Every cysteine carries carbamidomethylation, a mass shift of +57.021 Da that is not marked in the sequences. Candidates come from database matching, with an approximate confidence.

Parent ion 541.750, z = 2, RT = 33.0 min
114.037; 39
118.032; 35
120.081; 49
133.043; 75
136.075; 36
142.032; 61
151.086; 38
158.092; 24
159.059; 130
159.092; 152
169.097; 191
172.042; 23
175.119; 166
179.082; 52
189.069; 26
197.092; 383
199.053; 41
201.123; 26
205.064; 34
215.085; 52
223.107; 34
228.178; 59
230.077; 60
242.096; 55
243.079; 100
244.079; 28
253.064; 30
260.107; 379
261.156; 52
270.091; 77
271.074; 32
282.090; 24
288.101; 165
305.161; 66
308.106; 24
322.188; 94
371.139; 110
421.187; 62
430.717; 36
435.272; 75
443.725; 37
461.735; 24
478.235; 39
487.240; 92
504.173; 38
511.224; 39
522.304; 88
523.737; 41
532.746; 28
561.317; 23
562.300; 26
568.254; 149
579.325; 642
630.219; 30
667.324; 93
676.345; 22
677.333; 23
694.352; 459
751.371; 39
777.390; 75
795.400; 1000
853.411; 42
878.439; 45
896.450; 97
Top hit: (+26)-CTTDGSLFR (very likely, 90%)
Calculated mass: 1081.4862 Da
Explained intensity: 63%
Bonds covered: 8 of 8
Neutral mass: 1081.485 Da
Order taken from the database: none
Annotation: 120.081 imm(F), 133.043 imm(C(cam)), 158.092 y1-NH3, 159.059 a1, 175.119 y1, 201.123 internal-SL, 260.107 a2, 270.091 b2-H2O, 288.101 b2, 305.161 y2-NH3, 322.188 y2, 371.139 b3-H2O, 435.272 y3, 504.173 b4, 522.304 y4, 532.746 parent-H2O++, 561.317 y5-H2O, 562.300 y5-NH3, 579.325 y5, 630.219 b6-H2O, 676.345 y6-H2O, 694.352 y6, 777.390 y7-H2O, 795.400 y7, 878.439 y8-H2O, 896.450 y8

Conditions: The specimen is from Equus caballus. Paired proteomic comparison of seminal plasma and spermatozoa fractions obtained from the same ejaculates of adult stallions. The aim is to compare abundance-based functional specialization between the two semen compartments. Conditions of this sample: material: seminal plasma. Proteolysis: trypsin. Instrument: Q Exactive HF (fragmentation by HCD).